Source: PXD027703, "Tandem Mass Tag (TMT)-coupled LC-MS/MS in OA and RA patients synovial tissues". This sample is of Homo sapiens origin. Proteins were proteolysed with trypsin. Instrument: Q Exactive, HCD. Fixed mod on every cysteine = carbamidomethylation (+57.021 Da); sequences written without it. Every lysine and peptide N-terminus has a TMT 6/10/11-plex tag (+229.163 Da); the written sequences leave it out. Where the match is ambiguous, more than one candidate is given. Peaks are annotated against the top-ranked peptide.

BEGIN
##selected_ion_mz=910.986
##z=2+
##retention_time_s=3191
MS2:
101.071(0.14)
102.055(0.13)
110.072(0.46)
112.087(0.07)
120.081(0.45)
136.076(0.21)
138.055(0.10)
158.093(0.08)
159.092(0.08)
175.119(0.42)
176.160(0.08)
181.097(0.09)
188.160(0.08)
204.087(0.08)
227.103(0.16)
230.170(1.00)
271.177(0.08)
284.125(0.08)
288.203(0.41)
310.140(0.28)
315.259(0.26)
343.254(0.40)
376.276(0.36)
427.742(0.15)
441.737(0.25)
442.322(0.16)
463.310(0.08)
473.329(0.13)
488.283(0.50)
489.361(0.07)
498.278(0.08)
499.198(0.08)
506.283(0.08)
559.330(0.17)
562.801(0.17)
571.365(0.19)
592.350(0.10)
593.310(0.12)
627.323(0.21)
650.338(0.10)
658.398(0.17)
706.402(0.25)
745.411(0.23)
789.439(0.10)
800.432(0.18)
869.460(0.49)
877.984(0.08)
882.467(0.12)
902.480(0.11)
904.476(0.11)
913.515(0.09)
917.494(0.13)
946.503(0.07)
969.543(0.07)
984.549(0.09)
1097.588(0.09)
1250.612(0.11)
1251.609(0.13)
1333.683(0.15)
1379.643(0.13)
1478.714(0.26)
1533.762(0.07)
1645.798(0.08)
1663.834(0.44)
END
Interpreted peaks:
* 101.071 = immonium Q
* 102.055 = immonium E
* 112.087 = immonium R-NH3
* 158.093 = y1-NH3
* 175.119 = y1
* 230.170 = tag ion
* 271.177 = y2-NH3
* 288.203 = y2
* 315.259 = a1
* 343.254 = b1
* 442.322 = b2
* 488.283 = y4
* 571.365 = b3
* 658.398 = b4
* 789.439 = b5
* 902.480 = p-NH3(2+)
* 904.476 = y8
* 917.494 = b6
* 1250.612 = y11
* 1251.609 = y11+i
* 1333.683 = b10
* 1379.643 = y12
* 1478.714 = y13
* 1533.762 = b12
Top hit: IVESMQSTLDAEIR
Match confidence: almost certain, 99%
Modifications: only the fixed ones; Molecular formula: C74[13C]4H134N19[15N]O27S; Monoisotopic mass: 1819.9553 Da; Matched intensity: 45%; Bonds covered: 9 of 13; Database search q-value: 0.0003